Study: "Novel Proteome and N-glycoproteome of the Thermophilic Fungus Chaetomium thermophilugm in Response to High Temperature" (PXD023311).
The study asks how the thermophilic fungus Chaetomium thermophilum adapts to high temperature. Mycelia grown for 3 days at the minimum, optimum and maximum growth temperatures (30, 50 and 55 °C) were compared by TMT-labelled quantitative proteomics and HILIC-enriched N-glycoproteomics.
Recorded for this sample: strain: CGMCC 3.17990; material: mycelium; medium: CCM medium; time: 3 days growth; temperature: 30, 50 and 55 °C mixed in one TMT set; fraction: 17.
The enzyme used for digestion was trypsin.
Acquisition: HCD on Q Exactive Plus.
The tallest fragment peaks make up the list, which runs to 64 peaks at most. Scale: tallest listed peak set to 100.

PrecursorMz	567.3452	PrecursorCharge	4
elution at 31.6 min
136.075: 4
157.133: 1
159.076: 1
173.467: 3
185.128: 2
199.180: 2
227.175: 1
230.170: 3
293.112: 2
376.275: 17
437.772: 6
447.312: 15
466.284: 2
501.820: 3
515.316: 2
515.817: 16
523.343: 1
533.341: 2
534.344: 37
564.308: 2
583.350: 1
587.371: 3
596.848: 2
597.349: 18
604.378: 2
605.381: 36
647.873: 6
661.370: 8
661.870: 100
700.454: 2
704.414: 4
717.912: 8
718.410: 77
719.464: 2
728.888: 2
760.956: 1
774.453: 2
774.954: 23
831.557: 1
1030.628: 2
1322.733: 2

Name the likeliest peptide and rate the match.
* (tmt)-K(tmt)TADGVYELLIASAK(tmt) (99%)

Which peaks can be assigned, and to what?
661.87  b_8++
718.41  b_9++
534.34  y_3
605.38  y_4
774.95  b_10++
597.35  b_7++
376.28  y_1
515.82  b_6++
447.31  y_2
437.77  b_4++
136.08  imm Y
587.37  y_4-H2O
230.17  whole tag
293.11  int. YE
466.28  b_5++
1322.73  b_8
1030.63  b_6
700.45  y_5-H2O
185.13  int. IA
199.18  int. LL-CO
831.56  y_6
159.08  int. AS
157.13  int. IA-CO
227.18  int. LL

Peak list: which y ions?
y1, y2, y3, y4 and y6.

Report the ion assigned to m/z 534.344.
Ion: y_3. m/z: 534.344. Corresponds to the last 3 residues (SAK), charge 1+.